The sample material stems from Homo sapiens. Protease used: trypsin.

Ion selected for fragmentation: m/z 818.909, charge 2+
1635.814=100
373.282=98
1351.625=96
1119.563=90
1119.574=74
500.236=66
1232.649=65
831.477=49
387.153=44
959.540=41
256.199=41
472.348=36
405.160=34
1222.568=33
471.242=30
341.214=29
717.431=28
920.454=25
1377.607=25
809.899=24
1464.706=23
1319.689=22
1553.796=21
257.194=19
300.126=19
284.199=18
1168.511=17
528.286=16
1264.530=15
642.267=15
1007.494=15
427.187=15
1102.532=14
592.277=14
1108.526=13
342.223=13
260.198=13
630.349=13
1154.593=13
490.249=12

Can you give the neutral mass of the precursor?
Take the m/z, subtract 1.00728, multiply what remains by 2, and you get 1635.803 Da.

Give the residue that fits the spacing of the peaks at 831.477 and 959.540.
gap=128.063; residue=glutamine (Q); residue mass=128.059

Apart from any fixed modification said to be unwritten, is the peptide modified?
Yes, it has carbamidomethylation on C6.

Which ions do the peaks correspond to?
260.198 → y2 +LK
373.282 → y3 +I
472.348 → y4 +V
717.431 → y6 +NM
831.477 → y7 +N
959.540 → y8 +Q
1119.563 → y9 +C(cam)
1232.649 → y10 +L
1319.689 → y11 +S
405.160 → b4
1264.530 → b11
1377.607 → b12 +I
1102.532 → y9-NH3
387.153 → b4-H2O
500.236 → b5-H2O
809.899 → precursor-H2O^2

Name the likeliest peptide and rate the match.
1. TSESLC(cam)QNNMVILK - secure

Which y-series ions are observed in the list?
y2, y3, y4, y6, y7, y8, y9, y10 and y11.

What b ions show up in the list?
b4, b11 and b12.

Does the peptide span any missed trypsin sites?
No missed sites.

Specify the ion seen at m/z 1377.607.
The peak at m/z 1377.607 belongs to b12, i.e. the first 12 residues (TSESLCQNNMVI), charge 1+.